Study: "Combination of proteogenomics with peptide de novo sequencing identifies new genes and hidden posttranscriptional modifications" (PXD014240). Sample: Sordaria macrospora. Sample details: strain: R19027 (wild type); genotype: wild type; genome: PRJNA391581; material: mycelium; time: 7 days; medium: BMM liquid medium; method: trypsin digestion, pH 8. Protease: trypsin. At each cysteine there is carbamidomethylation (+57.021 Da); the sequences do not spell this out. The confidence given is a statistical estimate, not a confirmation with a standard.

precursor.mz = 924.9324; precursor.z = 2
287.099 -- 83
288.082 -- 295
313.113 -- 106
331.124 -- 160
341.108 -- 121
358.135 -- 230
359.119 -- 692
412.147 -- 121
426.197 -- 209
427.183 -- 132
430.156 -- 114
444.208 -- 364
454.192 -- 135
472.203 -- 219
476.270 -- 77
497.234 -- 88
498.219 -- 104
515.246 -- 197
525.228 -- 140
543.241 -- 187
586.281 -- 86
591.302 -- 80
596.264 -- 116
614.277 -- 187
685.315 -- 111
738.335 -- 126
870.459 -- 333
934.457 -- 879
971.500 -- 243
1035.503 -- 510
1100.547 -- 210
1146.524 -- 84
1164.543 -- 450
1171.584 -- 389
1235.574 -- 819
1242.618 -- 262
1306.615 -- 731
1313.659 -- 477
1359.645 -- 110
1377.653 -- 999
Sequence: N[+0.9840]GDAIAAAETPVM[+15.9949]DELSK
Reliability: 98%
Modified residues: deamidation on N1 and oxidation on M13; Calculated mass: 1847.8459 Da; Intensity explained: 89%; Bonds covered: 11 of 17; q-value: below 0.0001; Protein match: 2,3-bisphosphoglycerate-independent phosphoglycerate mutase (SMACR_03693, A0A8S9A4J1); Residues: 25-42; Organism: Sordaria macrospora; Order not shown by the fragments: N1-D3, P11-V12, E15-K18
Labelled peaks:
476.27 y4
591.30 y5
738.34 y6
934.46 y8
1035.50 y9
1164.54 y10
1235.57 y11
1306.62 y12
1377.65 y13
288.08 b3
359.12 b4
472.20 b5
543.24 b6
614.28 b7
685.32 b8
870.46 y8-CH4SO
971.50 y9-CH4SO
1100.55 y10-CH4SO
1146.52 y10-H2O
1171.58 y11-CH4SO
1242.62 y12-CH4SO
1313.66 y13-CH4SO
1359.65 y13-H2O
341.11 b4-H2O
454.19 b5-H2O
525.23 b6-H2O
596.26 b7-H2O
331.12 a4
444.21 a5
515.25 a6
586.28 a7